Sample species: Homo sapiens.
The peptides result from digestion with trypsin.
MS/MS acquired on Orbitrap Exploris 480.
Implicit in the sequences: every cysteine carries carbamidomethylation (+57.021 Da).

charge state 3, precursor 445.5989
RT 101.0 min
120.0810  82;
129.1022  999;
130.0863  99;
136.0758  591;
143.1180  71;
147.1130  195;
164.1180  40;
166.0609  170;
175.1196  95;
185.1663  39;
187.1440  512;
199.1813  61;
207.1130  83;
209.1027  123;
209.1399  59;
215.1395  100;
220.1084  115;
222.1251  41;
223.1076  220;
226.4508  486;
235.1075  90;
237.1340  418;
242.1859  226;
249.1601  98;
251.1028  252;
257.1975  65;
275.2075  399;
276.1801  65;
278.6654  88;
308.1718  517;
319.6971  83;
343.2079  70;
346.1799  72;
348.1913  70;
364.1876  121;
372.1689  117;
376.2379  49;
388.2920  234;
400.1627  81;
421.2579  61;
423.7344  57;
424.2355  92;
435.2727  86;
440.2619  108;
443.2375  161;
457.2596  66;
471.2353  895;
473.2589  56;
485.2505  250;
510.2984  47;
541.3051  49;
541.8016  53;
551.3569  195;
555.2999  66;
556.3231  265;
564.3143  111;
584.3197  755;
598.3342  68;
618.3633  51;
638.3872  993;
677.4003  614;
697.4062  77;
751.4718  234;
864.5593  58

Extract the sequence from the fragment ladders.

The precursor has m/z 445.5989 and charge 3+, which gives a neutral mass of 1333.775 Da.

y ladder from the C-terminus, baseline water + proton = 19.018:
y1 147.1130: +128.0952 = K
y2 275.2075: +128.0945 = K
y3 388.2920: +113.0845 = L/I
y4 551.3569: +163.0649 = Y
y5 638.3872: +87.0303 = S
y6 751.4718: +113.0846 = L/I
y7 864.5593: +113.0875 = L/I
Remaining mass between the last y ion and MH+: 470.22 = a gap, not read here

From a start of one proton (1.007), the b ions read from the N-terminal end:
b2 237.1340: +236.1267 = possibly H + V
b3 308.1718: +71.0378 = A
b4 471.2353: +163.0635 = Y
b5 584.3197: +113.0844 = L/I
b6 697.4062: +113.0865 = L/I

These singly charged ions give only part of the sequence: <gap 236.1267>AYLLSYLKK. L is written for L/I.

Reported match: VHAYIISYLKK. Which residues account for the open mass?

236.1267 = VH (calculated 236.127)
Peptide mass: 1333.776 Da (calculated).

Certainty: near certain, 99%
Peak annotations:
129.1022 y1-H2O
638.3872 y5
471.2353 b4
584.3197 b5
136.0758 imm Y
308.1718 b3
237.1340 b2
275.2075 y2
556.3231 a5
251.1028 int SY
485.2505 int HAYI
751.4718 y6
388.2920 y3
242.1859 int LK
223.1076 int SY-CO
147.1130 y1
551.3569 y4
443.2375 a4
209.1027 int HA
364.1876 int ISY
372.1689 int HAY
130.0863 y1-NH3
235.1075 int AY
207.1130 int AY-CO
319.6971 y5++
697.4062 b6
348.1913 int AYI
257.1975 y2-H2O
276.1801 y4++
209.1399 a2
864.5593 y7
618.3633 y10++
376.2379 y6++